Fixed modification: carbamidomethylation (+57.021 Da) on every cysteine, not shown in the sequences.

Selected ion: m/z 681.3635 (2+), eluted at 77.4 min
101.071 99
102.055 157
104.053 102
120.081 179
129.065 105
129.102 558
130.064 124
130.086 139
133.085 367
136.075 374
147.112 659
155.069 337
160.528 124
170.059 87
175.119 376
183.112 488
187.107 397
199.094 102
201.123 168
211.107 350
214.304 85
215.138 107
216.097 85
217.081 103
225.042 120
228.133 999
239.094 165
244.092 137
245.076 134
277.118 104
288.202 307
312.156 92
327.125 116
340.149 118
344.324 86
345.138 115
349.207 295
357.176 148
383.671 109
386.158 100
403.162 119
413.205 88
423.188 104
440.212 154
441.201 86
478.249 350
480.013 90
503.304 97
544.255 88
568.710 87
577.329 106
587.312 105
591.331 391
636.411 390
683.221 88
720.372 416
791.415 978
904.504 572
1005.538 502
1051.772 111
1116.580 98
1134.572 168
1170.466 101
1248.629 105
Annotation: {"b2": 228.133, "y7": 791.415, "y1": 147.112, "y8": 904.504, "y1-H2O": 129.102, "y9": 1005.538, "y6": 720.372, "y5": 591.331, "y4": 478.249, "b2-NH3": 211.107, "y3": 349.207, "y10": 1134.572, "E immonium": 102.055, "b4-H2O": 440.212, "b3": 357.176, "y1-NH3": 130.086, "int(NE)": 244.092, "b3-NH3": 340.149, "int(NET)": 345.138, "int(TL)": 215.138, "y11": 1248.629, "y10-H2O": 1116.580, "b4-NH3": 441.201, "int(NE-CO)": 216.097}
Putative peptide: LNETLAELETTK - high
Modified residues: none; Formula: C58H100N14O23; Precursor mass error: +2.8 ppm; From protein: Forkhead-associated domain-containing protein 1 (FHAD1, B1AJZ9); Order not fixed by the main ion series: none

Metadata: Organism(s): Homo sapiens. Conditions of this sample: material: ejaculated spermatozoa. The proteins had been digested by trypsin. Fragment ions were generated by HCD.